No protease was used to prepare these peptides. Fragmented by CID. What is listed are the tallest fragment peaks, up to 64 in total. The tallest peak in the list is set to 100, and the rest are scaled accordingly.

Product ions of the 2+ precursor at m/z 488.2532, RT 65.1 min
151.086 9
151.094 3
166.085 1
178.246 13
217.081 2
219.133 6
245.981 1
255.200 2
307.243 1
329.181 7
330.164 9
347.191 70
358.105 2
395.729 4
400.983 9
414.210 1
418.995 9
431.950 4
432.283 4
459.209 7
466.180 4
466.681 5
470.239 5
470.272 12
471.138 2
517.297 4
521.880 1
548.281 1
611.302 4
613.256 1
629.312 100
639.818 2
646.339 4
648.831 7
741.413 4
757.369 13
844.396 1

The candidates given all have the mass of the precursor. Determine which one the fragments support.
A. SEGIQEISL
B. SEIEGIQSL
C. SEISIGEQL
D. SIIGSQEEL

B
The counts of b and y ions that match are 4 for A, 10 for B, 4 for C and 1 for D.

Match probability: 0.99
Explained peaks:
| m/z | ion |
|---|---|
| 629.312 | b6 |
| 347.191 | y3 |
| 757.369 | b7 |
| 330.164 | b3 |
| 329.181 | y3-H2O |
| 459.209 | b4 |
| 219.133 | y2 |
| 741.413 | y7-H2O |
| 517.297 | y5 |
| 611.302 | b6-H2O |
| 646.339 | y6 |
| 217.081 | b2 |
| 844.396 | b8 |